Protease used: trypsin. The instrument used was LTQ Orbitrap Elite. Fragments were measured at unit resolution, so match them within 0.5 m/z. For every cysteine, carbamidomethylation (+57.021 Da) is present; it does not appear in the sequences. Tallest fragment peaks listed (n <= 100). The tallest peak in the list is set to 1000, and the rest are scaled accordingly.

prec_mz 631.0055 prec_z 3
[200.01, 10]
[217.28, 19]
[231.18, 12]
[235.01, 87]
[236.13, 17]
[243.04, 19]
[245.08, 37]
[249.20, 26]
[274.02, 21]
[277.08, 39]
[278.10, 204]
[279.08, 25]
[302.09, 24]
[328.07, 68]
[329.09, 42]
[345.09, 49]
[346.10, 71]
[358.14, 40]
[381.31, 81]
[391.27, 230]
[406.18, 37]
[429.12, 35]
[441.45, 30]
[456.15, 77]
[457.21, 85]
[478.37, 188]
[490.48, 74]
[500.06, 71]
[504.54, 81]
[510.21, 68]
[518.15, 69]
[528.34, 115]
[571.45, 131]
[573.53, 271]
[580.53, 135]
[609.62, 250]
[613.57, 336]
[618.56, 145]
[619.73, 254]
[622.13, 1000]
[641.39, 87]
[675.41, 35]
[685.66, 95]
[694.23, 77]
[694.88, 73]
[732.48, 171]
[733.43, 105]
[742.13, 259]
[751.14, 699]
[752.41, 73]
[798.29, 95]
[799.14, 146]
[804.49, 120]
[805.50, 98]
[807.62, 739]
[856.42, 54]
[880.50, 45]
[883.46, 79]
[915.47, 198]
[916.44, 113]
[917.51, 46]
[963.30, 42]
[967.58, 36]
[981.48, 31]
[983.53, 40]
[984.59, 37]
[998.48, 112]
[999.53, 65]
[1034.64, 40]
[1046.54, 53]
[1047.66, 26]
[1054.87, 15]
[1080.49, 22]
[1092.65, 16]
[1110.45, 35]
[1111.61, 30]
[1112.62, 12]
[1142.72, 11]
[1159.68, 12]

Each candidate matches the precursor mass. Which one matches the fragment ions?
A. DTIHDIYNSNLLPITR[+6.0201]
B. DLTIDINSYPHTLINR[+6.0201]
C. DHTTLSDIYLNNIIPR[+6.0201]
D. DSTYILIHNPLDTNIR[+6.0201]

Best fit: C

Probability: 0.99
Fragment matches: 235.01 b2-H2O, 278.10 y2, 391.27 y3, 504.54 y4, 571.45 b10-H2O(2+), 580.53 b10(2+), 618.56 y5, 732.48 y6, 733.43 y6 M+1, 751.14 b13(2+), 752.41 b7-H2O, 807.62 b14(2+), 883.46 b8, 1046.54 b9, 1047.66 b9 M+1, 1159.68 b10